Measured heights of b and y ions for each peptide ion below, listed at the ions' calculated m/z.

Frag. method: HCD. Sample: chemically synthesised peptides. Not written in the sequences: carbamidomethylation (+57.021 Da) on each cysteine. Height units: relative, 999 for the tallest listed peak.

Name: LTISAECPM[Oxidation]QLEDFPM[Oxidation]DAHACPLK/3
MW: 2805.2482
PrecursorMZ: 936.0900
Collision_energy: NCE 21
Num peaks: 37
147.113 20 y1
215.139 170 b2
328.223 30 b3
357.250 40 y3
398.710 20 y7(2+)
415.255 120 b4
486.292 60 b5
517.280 30 y4
578.268 190 y10(2+)
588.317 30 y5
615.335 100 b6
651.802 110 y11(2+)
709.316 40 y12(2+)
725.376 20 y6
773.837 50 y13(2+)
775.365 110 b7
796.413 30 y7
830.379 70 y14(2+)
872.418 20 b8
894.408 30 y15(2+)
911.440 20 y8
967.926 30 y16(2+)
1016.452 999 y17(2+)
1096.468 689 y18(2+)
1147.512 20 b10
1155.529 120 y10
1160.989 599 y19(2+)
1196.507 360 y20(2+)
1225.510 20 b21(2+)
1240.023 659 y21(2+)
1260.596 10 b11
1296.566 230 y22(2+)
1302.597 50 y11
1347.089 10 y23(2+)
1417.624 20 y12
1504.666 30 b13
1546.667 10 y13

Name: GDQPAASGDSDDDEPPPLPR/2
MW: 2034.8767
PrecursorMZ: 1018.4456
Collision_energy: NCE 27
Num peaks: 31
173.056 30 b2
175.119 30 y1
272.172 230 y2
301.114 150 b3
398.167 70 b4
469.204 110 b5
482.309 80 y4
540.241 170 b6
579.361 190 y5
627.273 70 b7
676.414 759 y6
684.295 30 b8
748.829 20 y14(2+)
784.347 30 y15(2+)
799.322 20 b9
805.457 110 y7
868.392 999 y17(2+)
886.354 20 b10
920.484 60 y8
932.421 30 y18(2+)
1035.510 60 y9
1150.537 50 y10
1237.570 110 y11
1352.596 80 y12
1360.477 90 b14
1409.618 270 y13
1496.650 410 y14
1567.687 180 y15
1638.724 40 y16
1735.777 110 y17
1764.719 20 b18

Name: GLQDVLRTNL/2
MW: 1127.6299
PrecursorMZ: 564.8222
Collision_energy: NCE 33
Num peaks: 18
132.102 50 y1
171.113 260 b2
246.145 30 y2
299.171 100 b3
347.193 30 y3
414.198 140 b4
479.769 20 y8(2+)
499.275 10 b9(2+)
503.294 450 y4
513.267 50 b5
616.378 809 y5
626.351 20 b6
715.446 460 y6
782.452 100 b7
830.473 999 y7
883.500 30 b8
958.532 380 y8
997.543 40 b9

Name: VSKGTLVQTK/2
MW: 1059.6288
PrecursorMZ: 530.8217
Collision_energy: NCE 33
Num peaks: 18
147.113 180 y1
187.108 90 b2
248.160 220 y2
315.203 20 b3
372.224 40 b4
376.219 170 y3
437.771 509 y8(2+)
473.272 30 b5
475.287 140 y4
481.287 480 y9(2+)
586.356 80 b6
588.372 110 y5
685.424 50 b7
689.419 160 y6
746.441 999 y7
813.483 30 b8
874.536 210 y8
961.568 170 y9

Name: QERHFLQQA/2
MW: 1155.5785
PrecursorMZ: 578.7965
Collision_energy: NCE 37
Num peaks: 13
218.114 240 y2
258.108 60 b2
276.138 170 b4(2+)
346.172 50 y3
349.672 490 b5(2+)
406.214 410 b6(2+)
414.210 460 b3
470.243 380 b7(2+)
551.268 969 b4
698.337 739 b5
811.421 999 b6
899.485 90 y7
939.480 609 b7

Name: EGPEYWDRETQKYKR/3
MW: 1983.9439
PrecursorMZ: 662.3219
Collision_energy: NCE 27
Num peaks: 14
175.119 208 y1
412.243 125 y6(2+)
413.167 83 b4
466.277 125 y3
554.815 333 y8(2+)
594.372 83 y4
612.328 291 y9(2+)
705.368 999 y10(2+)
722.431 83 y5
786.900 791 y11(2+)
851.421 250 y12(2+)
899.947 250 y13(2+)
905.923 83 b14(2+)
928.458 125 y14(2+)

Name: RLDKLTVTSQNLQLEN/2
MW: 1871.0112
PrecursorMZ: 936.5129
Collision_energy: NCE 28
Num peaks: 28
133.061 50 y1
262.103 60 y2
270.192 40 b2
375.187 100 y3
385.219 200 b3
503.246 180 y4
513.314 100 b4
571.830 30 b10(2+)
616.330 40 y5
626.398 190 b5
628.852 190 b11(2+)
685.394 300 b12(2+)
727.446 170 b6
730.373 40 y6
744.407 30 y13(2+)
749.423 999 b13(2+)
805.965 559 b14(2+)
826.515 410 b7
870.486 819 b15(2+)
945.464 40 y8
1014.594 60 b9
1046.511 70 y9
1142.653 200 b10
1256.696 180 b11
1369.780 300 b12
1487.806 40 y13
1497.838 170 b13
1610.922 40 b14

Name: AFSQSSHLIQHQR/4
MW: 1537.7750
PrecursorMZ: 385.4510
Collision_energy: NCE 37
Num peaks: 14
175.119 739 y1
219.113 110 b2
220.622 70 y3(2+)
303.178 450 y2
311.179 70 y7(3+)
440.236 559 y3
466.265 170 y7(2+)
550.280 150 b10(2+)
553.297 100 y9(2+)
568.295 739 y4
681.379 999 y5
794.463 839 y6
931.522 80 y7
1105.586 80 y9

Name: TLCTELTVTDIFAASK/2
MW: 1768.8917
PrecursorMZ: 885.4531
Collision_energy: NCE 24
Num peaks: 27
147.113 30 y1
215.139 130 b2
234.145 130 y2
305.182 110 y3
375.170 250 b3
376.219 100 y4
476.217 100 b4
523.287 120 y5
605.260 210 b5
636.372 70 y6
718.344 100 b6
751.398 110 y7
778.387 559 y14(2+)
819.392 50 b7
834.929 40 y15(2+)
852.446 559 y8
918.460 30 b8
951.515 480 y9
1019.508 20 b9
1052.562 999 y10
1134.535 30 b10
1165.646 619 y11
1247.619 20 b11
1294.689 370 y12
1394.687 20 b12
1395.737 470 y13
1555.767 220 y14

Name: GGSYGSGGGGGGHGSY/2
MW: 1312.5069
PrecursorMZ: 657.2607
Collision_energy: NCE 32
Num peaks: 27
115.050 40 b2
182.081 110 y1
202.082 250 b3
269.113 30 y2
326.135 40 y3
346.143 40 y8(2+)
365.146 90 b4
374.654 20 y9(2+)
403.165 20 y10(2+)
422.167 60 b5
446.681 30 y11(2+)
463.194 260 y4
475.192 50 y12(2+)
494.697 20 b13(2+)
509.199 60 b6
520.215 100 y5
556.723 140 y13(2+)
577.237 110 y6
600.239 20 y14(2+)
634.258 160 y7
691.279 240 y8
748.301 380 y9
805.322 799 y10
892.354 689 y11
949.376 999 y12
988.387 30 b13
1112.439 90 y13

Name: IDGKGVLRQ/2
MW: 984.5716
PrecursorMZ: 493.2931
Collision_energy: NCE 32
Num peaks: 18
147.076 210 y1
229.118 90 b2
303.178 50 y2
342.208 30 b7(2+)
350.727 80 y6(2+)
379.238 410 y7(2+)
414.235 20 b4
416.262 110 y3
420.259 50 b8(2+)
436.751 470 y8(2+)
471.256 20 b5
515.330 100 y4
570.325 20 b6
572.352 999 y5
700.446 60 y6
757.468 300 y7
839.510 50 b8
872.495 250 y8